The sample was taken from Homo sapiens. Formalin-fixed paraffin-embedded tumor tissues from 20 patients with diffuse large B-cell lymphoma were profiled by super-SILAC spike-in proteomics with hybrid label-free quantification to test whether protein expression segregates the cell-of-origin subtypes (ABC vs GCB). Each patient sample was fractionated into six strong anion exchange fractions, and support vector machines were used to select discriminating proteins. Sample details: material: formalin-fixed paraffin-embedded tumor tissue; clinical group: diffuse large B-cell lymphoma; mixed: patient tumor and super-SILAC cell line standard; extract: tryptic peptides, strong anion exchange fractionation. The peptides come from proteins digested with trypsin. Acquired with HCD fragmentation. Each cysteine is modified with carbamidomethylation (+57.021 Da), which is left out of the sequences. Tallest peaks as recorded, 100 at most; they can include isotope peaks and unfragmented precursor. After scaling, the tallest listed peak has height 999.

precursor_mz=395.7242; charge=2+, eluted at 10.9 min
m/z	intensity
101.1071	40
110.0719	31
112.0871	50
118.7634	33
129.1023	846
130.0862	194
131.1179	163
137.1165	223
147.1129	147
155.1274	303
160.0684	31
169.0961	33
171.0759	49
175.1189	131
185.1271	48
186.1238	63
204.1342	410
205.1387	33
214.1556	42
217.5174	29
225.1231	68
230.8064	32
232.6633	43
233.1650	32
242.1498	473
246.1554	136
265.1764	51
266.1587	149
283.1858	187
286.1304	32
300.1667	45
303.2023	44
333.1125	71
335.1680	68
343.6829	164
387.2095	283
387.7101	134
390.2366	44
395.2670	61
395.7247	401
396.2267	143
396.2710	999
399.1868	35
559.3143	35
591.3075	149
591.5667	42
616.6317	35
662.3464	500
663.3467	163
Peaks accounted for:
  147.1129 y1
  204.1342 y2
  303.2023 y3
  390.2366 y4
  591.3075 y6
  662.3464 y7
  129.1023 y1-H2O
  130.0862 y1-NH3
  186.1238 y2-H2O
  101.1071 a1
  387.2095 p-NH3²⁺
  395.7247 p²⁺
  205.1387 y2 M+1
  387.7101 p-NH3²⁺ M+1
  396.2267 p²⁺ M+1
  663.3467 y7 M+1
Peptide call: KANSSVGK
Confidence: almost certain, 99%
Also possible: none
Modified residues: none; Molecular formula: C32H59N11O12; Theoretical neutral mass: 789.4345 Da; Precursor error: -0.8 ppm; Share of listed intensity explained: 48%; Backbone bonds with an ion: 6 of 7; Protein: Pre-mRNA 3'-end-processing factor FIP1 (FIP1L1, Q6UN15); Organism: Homo sapiens